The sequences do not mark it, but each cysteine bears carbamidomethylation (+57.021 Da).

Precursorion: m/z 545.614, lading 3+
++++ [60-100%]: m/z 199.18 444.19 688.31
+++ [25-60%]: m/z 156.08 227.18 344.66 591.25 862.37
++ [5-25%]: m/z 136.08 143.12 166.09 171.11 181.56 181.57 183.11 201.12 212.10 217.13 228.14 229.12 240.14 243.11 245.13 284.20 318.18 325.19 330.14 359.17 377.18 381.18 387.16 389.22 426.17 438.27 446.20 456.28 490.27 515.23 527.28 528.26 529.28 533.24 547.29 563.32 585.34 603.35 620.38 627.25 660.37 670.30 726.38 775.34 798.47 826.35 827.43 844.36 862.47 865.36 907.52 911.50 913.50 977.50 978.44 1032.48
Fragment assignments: 156.08: y(1) | 243.11: y(2) | 330.14: y(3) | 387.16: y(4) | 444.19: y(5) | 591.25: y(6) | 688.31: y(7) | 344.66: y(7)^2 | 775.34: y(8) | 862.37: y(9) | 1032.48: y(10) | 227.18: b(2) | 284.20: b(3) | 456.28: b(5) | 603.35: b(6) | 426.17: y(5)-18 | 670.30: y(7)-18 | 844.36: y(9)-18 | 438.27: b(5)-18 | 585.34: b(6)-18 | 199.18: a(2) | 171.11: LG internal | 217.13: PF-28 internal | 245.13: PF internal | 318.18: FK[Acetyl] internal | 359.17: PFGG internal | 377.18: GTAF internal | 389.22: AFK[Acetyl] internal | 446.20: PFGGS internal | 490.27: TAFK[Acetyl] internal | 533.24: PFGGSS internal | 143.12: imm. K(ac)
Shortlist:
  LLGTAFK[Acetyl]SSPFGGSSH	99%
Molecular formula: C74H111N19O23
Calculated monoisotopic mass: 1633.8100 Da
Share of listed intensity explained: 68%
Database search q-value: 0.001
From protein: Small ribosomal subunit protein uS12A (RPS23A, P0CX29)
Cleavage: one end was not made by the enzyme

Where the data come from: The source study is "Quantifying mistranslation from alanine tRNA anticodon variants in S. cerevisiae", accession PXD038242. The sample is from Saccharomyces cerevisiae. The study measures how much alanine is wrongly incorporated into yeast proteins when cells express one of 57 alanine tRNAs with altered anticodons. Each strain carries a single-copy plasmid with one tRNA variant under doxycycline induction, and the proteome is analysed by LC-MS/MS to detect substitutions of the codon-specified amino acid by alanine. Sample conditions: material: cells; medium: medium lacking leucine and uracil. The sample was digested using trypsin. Which instrument and fragmentation? Orbitrap Eclipse and HCD.